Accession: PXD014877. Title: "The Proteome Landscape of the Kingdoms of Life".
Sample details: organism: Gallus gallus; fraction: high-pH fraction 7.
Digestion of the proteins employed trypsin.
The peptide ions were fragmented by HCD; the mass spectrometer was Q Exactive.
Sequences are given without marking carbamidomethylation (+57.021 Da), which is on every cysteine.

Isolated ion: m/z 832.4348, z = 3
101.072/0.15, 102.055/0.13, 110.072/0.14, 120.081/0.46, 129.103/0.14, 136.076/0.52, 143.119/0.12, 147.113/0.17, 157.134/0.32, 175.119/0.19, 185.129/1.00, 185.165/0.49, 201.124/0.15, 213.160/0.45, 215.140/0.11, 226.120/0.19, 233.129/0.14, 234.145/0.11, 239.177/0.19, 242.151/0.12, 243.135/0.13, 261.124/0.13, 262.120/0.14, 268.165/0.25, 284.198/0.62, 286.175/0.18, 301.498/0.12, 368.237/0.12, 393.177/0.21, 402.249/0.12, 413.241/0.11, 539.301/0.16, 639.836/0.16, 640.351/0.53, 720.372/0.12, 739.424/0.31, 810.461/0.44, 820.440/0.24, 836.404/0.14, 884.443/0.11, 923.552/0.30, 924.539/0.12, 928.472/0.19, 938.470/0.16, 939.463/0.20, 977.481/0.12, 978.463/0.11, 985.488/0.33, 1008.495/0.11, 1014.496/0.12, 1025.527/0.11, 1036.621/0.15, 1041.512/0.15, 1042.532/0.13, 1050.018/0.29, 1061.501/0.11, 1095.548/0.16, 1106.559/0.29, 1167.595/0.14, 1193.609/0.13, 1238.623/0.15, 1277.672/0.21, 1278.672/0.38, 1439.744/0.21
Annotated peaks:
* 175.119 = y1 +R
* 402.249 = y4 +AGV
* 539.301 = y5 +H
* 640.351 = y6 +T
* 739.424 = y7 +V
* 810.461 = y8 +A
* 923.552 = y9 +L
* 1036.621 = y10 +L
* 1439.744 = y13 +DCQ
* 720.372 = y13^2+
* 820.440 = y15^2+ +SI
* 928.472 = y17^2+ +SE
* 985.488 = y18^2+ +N
* 1050.018 = y19^2+ +E
* 1106.559 = y20^2+ +I
* 185.129 = b2 +IA
* 284.198 = b3 +V
* 1041.512 = y19-NH3^2+
* 157.134 = a2
* 185.165 = internal-VI-CO
* 201.124 = internal-SI
* 213.160 = internal-VI
* 215.140 = internal-IE-CO
* 242.151 = internal-QL
* 243.135 = internal-IE
* 413.241 = internal-AVIE
* 101.072 = immonium Q
* 102.055 = immonium E
* 110.072 = immonium H
Candidates, best first:
  IAVIENSESIDCQLLAVTHAGVR [fair, 70%]
  IAVIENSESLDCQLLAVTHAGVR [speculative, 30%]
The I/L forms fit the peaks equally well.